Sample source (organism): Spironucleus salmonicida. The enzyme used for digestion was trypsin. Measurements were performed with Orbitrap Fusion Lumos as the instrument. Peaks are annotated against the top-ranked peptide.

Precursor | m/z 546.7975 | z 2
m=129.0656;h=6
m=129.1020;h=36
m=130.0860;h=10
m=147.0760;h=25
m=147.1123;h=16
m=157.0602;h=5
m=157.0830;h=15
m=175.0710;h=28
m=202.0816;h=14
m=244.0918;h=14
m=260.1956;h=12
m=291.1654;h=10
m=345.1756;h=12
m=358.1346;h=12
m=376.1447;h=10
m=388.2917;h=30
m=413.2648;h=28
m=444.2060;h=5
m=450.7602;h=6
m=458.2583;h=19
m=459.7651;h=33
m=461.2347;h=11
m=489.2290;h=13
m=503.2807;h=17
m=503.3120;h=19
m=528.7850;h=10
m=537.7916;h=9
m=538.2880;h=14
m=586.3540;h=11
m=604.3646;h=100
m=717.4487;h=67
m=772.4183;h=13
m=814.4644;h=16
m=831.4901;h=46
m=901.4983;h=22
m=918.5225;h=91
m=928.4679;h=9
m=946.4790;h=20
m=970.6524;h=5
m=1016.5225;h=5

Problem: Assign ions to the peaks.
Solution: 147.1123 (y1 +K) | 260.1956 (y2 +L) | 388.2917 (y3 +K) | 503.3120 (y4 +D) | 604.3646 (y5 +T) | 717.4487 (y6 +L) | 831.4901 (y7 +N) | 918.5225 (y8 +S) | 459.7651 (y8++) | 503.2807 (y9++ +S) | 175.0710 (b2 +SS) | 376.1447 (b4 +SN) | 489.2290 (b5 +L) | 946.4790 (b9) | 129.1020 (y1-H2O) | 130.0860 (y1-NH3) | 586.3540 (y5-H2O) | 814.4644 (y7-NH3) | 901.4983 (y8-NH3) | 450.7602 (y8-H2O++) | 157.0602 (b2-H2O) | 244.0918 (b3-H2O) | 358.1346 (b4-H2O) | 928.4679 (b9-H2O) | 147.0760 (a2) | 461.2347 (a5) | 537.7916 (p-H2O++) | 538.2880 (p-NH3++) | 202.0816 (internal-SN) | 345.1756 (internal-TDK) | 444.2060 (internal-NLTD) | 458.2583 (internal-LTDK)

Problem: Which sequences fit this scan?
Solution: SSSNLTDKLK, probability 99%

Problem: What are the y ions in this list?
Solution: y1, y2, y3, y4, y5, y6, y7, y8 and y9.